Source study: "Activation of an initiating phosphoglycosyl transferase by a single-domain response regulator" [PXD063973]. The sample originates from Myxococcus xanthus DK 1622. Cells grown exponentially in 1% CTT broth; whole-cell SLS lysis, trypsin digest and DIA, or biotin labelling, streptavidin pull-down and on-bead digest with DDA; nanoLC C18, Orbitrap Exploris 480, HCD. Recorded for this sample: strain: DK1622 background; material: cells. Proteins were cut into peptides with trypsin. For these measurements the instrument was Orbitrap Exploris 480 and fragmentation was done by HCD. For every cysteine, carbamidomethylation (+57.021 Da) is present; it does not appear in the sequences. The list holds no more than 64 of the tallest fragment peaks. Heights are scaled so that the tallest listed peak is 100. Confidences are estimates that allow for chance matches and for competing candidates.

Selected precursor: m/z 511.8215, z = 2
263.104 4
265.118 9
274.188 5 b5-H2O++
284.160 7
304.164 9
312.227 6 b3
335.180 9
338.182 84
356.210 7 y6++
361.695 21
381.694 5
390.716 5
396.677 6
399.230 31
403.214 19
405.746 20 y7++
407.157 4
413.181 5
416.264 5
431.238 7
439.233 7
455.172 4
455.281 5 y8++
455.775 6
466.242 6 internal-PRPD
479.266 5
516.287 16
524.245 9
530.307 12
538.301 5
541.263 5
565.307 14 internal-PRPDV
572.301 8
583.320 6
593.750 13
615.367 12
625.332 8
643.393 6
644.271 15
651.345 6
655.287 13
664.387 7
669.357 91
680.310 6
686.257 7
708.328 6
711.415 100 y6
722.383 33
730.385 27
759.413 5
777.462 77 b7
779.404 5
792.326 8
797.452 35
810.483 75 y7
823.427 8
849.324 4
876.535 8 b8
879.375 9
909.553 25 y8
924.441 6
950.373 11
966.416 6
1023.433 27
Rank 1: IVVPRPDVK
Assignment confidence: confident, 99%
Explained intensity: 34% | Bonds covered: 5 of 8 | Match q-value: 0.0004 | Taxon: Myxococcus xanthus | Measured neutral mass: 1021.628 Da
Further peaks fit a co-eluting peptide: FVTYGSSHMADYR (3+), giving y2 (338.182); y4 (524.245); y5 (655.287); y7 (879.375); y8 (966.416); y9 (1023.433)